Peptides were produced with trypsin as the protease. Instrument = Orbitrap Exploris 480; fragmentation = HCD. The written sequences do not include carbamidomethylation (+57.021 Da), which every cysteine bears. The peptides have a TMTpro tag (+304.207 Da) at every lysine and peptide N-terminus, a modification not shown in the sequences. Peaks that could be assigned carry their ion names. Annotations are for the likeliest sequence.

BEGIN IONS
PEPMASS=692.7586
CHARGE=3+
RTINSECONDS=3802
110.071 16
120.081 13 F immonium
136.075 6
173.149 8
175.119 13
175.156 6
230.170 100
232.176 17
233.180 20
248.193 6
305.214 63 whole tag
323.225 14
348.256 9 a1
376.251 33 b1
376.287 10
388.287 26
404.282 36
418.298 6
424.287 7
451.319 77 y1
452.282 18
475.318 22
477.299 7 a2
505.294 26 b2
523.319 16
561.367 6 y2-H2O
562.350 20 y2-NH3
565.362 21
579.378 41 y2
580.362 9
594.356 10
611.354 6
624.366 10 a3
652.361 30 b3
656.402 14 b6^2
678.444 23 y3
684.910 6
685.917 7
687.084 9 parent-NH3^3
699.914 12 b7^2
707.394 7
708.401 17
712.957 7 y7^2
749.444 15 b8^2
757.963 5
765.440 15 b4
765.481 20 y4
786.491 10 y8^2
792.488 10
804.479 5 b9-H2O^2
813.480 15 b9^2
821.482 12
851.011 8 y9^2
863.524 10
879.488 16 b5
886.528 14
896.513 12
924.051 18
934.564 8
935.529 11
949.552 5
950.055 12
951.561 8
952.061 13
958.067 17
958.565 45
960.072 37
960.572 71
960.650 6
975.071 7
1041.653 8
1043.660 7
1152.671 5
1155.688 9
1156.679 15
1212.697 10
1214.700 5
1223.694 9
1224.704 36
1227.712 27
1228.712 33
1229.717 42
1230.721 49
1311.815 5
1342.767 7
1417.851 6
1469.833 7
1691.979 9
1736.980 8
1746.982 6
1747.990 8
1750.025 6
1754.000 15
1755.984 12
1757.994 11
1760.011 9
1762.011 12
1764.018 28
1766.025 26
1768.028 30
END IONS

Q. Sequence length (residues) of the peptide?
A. Peptide length = 10 residues.

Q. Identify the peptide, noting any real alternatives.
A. AEFLNKSVQK
Reliability: 99%

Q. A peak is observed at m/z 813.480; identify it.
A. Peak m/z 813.480 -> b9^2: the first 9 residues (AEFLNKSVQ), charge 2+.

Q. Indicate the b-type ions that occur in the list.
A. b1, b2, b3, b4, b5, b6, b7, b8 and b9.